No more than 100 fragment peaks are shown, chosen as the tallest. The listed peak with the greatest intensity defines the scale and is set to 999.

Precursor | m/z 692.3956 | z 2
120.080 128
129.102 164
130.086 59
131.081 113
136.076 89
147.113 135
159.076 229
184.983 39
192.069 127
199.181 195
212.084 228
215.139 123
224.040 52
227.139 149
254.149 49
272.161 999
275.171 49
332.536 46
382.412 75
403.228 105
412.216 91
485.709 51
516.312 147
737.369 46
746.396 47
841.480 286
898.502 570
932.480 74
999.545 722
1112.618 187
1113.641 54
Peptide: SAIITGPVELQGAK, probability 99%
Modified residues: none; Molecular formula: C61H106N16O20; Precursor error: -0.2 ppm; Backbone bonds with an ion: 9 of 13; Protein: UDP-N-acetylglucosamine 1-carboxyvinyltransferase 2 (murAB, P19670); Protein's organism: Bacillus subtilis; Observed mass: 1382.777 Da
Peak assignments:
129.102,y1-H2O
130.086,y1-NH3
131.081,a2
147.113,y1
159.076,b2
215.139,internal IT
254.149,b3-H2O
272.161,b3
275.171,y3
403.228,y4
516.312,y5
841.480,y8
898.502,y9
999.545,y10
1112.618,y11

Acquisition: Taxon: Bacillus subtilis subsp. subtilis str. 168. Enzymatic digestion was performed using trypsin. For these measurements the instrument was Q Exactive.